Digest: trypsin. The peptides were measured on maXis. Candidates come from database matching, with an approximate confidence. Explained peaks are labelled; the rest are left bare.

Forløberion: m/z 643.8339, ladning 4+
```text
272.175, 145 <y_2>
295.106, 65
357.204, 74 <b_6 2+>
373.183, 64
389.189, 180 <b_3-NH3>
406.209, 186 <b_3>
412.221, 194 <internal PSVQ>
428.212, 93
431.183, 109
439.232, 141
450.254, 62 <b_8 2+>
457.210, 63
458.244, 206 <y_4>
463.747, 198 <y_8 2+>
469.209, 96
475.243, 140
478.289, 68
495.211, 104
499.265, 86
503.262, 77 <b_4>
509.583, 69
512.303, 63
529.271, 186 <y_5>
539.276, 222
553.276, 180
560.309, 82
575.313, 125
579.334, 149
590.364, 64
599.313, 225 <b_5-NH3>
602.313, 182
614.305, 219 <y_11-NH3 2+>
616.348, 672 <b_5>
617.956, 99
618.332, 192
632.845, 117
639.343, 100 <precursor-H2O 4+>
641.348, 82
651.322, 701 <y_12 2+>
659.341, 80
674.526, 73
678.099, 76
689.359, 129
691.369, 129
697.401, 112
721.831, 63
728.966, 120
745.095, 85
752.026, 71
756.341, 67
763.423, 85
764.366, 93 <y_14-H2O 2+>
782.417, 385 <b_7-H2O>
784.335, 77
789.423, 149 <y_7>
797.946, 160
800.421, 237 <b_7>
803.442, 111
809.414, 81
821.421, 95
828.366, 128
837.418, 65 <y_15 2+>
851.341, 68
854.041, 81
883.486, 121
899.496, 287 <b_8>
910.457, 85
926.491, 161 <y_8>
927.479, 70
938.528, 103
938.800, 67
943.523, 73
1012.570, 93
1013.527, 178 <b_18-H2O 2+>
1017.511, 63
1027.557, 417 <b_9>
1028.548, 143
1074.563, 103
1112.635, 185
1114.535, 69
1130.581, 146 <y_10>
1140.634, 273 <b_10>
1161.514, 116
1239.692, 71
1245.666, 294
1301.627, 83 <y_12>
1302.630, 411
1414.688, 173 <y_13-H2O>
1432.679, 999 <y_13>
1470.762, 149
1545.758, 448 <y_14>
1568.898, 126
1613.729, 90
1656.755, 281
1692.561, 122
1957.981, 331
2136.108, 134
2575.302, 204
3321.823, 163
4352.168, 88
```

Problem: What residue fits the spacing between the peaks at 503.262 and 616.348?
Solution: The match is leucine or isoleucine (L/I): gap 113.086, residue mass 113.084.

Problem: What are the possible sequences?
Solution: KYNPIPSVQLMGNGFHFLAGEPR, probability 0.99

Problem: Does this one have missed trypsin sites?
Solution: Yes, 1; the enzyme did not cut after K1.